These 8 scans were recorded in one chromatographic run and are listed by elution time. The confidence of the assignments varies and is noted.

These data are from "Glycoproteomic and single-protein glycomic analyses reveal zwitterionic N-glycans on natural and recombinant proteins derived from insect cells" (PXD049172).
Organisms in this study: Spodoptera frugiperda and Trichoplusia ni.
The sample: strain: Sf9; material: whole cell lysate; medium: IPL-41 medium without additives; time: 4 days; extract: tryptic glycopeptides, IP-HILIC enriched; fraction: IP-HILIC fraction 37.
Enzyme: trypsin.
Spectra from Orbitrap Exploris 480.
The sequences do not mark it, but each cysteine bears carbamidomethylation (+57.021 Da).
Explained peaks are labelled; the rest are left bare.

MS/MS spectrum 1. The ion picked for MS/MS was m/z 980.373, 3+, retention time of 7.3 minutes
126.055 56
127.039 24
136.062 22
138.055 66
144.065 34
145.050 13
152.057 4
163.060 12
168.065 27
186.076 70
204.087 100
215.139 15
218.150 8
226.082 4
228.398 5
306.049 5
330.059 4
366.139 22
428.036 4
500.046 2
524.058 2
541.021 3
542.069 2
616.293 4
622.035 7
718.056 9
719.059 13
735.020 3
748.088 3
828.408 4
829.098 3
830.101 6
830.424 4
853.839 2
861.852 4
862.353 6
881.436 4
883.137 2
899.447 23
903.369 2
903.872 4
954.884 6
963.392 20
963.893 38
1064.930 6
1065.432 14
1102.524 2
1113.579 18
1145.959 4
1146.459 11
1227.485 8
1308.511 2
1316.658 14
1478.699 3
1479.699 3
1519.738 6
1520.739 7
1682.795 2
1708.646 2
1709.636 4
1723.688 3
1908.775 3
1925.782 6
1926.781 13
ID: unassigned

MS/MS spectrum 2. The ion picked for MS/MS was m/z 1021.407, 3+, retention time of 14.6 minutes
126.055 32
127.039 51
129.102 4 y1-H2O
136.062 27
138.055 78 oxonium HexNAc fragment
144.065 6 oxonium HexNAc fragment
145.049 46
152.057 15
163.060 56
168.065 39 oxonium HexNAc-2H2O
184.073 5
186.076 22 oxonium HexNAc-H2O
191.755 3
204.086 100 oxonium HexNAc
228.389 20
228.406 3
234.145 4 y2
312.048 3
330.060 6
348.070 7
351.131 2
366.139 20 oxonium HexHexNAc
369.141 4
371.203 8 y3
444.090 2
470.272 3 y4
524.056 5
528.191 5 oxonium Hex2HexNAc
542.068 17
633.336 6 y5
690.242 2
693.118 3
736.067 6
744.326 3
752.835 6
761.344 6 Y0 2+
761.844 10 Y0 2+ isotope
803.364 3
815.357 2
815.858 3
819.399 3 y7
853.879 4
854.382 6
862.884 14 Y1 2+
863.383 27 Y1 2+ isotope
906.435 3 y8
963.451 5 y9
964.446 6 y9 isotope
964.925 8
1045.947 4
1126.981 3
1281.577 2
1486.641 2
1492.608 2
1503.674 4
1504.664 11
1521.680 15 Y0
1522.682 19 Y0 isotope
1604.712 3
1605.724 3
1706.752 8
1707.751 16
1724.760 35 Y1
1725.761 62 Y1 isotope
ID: ESLDN[Glycan:HexNAc2Hex7]GSADYVHSK [fairly high]
Modifications: an N-glycan of composition HexNAc2Hex7 on N5
Molecular formula: C121H192N20O71
Monoisotopic mass: 3061.2028 Da
Bonds covered: 7 of 13

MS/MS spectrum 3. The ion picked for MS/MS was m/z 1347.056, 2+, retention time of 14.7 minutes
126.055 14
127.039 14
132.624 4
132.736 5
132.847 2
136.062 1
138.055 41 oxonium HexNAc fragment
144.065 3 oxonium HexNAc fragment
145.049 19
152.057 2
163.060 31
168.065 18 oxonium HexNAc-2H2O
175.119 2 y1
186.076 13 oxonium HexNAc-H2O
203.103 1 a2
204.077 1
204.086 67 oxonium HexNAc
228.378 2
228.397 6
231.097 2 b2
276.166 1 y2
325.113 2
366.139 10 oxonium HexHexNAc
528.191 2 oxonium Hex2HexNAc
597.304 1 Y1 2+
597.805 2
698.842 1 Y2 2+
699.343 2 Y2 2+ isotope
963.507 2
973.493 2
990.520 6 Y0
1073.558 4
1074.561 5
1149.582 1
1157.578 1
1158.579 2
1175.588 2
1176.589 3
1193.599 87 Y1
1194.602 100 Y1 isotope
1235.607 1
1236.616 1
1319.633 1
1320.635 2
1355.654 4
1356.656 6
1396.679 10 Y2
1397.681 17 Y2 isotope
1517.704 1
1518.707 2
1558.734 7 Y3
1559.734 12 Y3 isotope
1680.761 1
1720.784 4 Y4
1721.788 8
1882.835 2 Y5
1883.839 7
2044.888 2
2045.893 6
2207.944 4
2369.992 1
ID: TESALN[Glycan:HexNAc2Hex8]VTR [fairly high]
Modifications: an N-glycan of composition HexNAc2Hex8 on N6
Molecular formula: C104H177N15O66
Monoisotopic mass: 2692.0955 Da
Bonds covered: 3 of 8

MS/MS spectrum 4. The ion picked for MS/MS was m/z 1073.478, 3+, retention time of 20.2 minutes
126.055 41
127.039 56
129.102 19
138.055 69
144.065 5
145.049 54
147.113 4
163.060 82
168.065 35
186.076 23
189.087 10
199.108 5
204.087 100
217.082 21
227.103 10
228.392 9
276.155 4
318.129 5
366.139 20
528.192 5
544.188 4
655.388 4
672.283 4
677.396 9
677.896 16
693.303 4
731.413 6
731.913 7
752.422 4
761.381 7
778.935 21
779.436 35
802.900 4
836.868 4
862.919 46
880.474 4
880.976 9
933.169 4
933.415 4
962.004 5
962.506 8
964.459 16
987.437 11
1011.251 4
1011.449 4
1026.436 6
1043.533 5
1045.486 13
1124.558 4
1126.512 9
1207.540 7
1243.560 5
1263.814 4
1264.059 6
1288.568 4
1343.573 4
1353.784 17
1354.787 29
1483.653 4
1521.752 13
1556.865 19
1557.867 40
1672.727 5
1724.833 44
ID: unknown

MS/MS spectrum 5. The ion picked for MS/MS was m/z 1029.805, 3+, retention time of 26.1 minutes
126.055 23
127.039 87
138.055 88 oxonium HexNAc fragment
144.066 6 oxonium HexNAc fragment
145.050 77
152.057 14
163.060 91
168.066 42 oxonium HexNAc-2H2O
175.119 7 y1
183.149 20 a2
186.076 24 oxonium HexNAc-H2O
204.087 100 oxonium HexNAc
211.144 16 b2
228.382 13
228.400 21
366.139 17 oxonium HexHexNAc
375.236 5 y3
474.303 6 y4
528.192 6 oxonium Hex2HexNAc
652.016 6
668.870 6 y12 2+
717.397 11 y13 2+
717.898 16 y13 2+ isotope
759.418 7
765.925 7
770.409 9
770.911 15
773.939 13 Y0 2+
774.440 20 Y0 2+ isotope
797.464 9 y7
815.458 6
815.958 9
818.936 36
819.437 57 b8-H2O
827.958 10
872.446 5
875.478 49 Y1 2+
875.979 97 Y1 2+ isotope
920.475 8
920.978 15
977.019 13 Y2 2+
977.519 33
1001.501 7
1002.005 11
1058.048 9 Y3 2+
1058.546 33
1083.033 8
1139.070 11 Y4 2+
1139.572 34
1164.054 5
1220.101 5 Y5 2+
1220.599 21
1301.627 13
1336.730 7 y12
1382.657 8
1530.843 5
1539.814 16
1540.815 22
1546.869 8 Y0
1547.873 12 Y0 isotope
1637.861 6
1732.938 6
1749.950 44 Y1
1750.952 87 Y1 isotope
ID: IPPQTN[Glycan:HexNAc2Hex7]VSHVVTVR [fairly high]
Modifications: an N-glycan of composition HexNAc2Hex7 on N6
Molecular formula: C126H211N23O65
Monoisotopic mass: 3086.3912 Da
Bonds covered: 6 of 13

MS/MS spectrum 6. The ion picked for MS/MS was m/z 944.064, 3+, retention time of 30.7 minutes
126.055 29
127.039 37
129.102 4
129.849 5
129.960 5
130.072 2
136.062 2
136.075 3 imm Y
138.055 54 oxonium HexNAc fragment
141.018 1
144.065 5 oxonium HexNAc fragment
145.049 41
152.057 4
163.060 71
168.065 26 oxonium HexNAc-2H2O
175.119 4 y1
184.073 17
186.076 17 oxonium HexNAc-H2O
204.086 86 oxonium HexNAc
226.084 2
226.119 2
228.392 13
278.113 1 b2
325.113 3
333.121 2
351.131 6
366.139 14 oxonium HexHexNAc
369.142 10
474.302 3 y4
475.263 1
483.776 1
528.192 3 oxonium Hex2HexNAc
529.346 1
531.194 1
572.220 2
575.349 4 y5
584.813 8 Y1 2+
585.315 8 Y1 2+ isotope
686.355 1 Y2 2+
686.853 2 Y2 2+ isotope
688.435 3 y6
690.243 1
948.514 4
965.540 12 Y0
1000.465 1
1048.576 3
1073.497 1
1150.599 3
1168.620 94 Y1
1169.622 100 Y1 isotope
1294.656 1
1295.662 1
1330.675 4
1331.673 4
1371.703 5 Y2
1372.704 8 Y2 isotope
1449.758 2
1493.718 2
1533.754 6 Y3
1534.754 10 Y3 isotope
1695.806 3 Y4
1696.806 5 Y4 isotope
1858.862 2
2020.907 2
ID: YN[Glycan:HexNAc2Hex9]ITTVVR [fairly high]
Modifications: an N-glycan of composition HexNAc2Hex9 on N2
Molecular formula: C113H188N14O68
Monoisotopic mass: 2829.1683 Da
Bonds covered: 4 of 7

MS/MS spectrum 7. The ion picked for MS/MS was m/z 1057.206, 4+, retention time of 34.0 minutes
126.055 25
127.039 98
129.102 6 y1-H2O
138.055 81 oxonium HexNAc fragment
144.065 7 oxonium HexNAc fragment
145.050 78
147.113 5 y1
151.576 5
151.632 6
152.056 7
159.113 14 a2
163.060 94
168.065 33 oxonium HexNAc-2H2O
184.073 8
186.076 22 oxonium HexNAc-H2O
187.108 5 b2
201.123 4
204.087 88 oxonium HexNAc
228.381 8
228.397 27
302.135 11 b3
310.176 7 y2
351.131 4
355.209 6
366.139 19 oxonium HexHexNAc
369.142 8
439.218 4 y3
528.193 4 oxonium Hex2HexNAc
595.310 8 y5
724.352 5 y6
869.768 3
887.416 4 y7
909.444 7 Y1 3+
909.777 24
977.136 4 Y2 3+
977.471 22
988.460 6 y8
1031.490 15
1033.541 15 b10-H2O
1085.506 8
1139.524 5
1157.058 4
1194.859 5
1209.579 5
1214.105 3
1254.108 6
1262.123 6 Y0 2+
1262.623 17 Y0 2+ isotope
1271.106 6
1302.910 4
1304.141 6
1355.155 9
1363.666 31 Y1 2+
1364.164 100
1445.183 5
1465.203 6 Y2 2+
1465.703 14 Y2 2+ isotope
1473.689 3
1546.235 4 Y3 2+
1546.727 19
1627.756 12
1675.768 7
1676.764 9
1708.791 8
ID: SVDITNGVKHPN[Glycan:HexNAc2Hex8]SSVTYEGVEYK [fairly high]
Modifications: an N-glycan of composition HexNAc2Hex8 on N12
Molecular formula: C174H277N31O89
Monoisotopic mass: 4224.8102 Da
Bonds covered: 9 of 22

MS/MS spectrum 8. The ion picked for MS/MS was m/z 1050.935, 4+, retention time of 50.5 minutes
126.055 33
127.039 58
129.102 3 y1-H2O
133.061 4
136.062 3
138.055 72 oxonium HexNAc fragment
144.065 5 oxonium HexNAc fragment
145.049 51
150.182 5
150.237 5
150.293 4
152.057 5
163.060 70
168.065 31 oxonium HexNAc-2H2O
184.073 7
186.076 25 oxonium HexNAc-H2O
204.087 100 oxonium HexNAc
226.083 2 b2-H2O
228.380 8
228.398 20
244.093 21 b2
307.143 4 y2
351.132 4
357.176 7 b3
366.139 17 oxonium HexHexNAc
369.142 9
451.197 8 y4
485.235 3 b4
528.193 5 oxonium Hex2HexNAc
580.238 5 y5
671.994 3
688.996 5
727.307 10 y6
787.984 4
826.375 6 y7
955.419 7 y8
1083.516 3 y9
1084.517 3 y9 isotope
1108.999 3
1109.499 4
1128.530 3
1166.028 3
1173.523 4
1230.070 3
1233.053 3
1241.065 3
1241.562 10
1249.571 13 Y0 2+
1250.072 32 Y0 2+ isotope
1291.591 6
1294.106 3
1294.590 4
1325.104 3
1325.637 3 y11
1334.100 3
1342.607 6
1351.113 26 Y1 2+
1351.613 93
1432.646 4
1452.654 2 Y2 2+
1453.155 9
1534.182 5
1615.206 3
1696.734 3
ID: DQLQSN[Glycan:HexNAc2Hex8]ETQEELKEVFEGSCK [fairly high]
Modifications: an N-glycan of composition HexNAc2Hex8 on N6
Molecular formula: C167H270N30O92S
Monoisotopic mass: 4199.7092 Da
Bonds covered: 11 of 20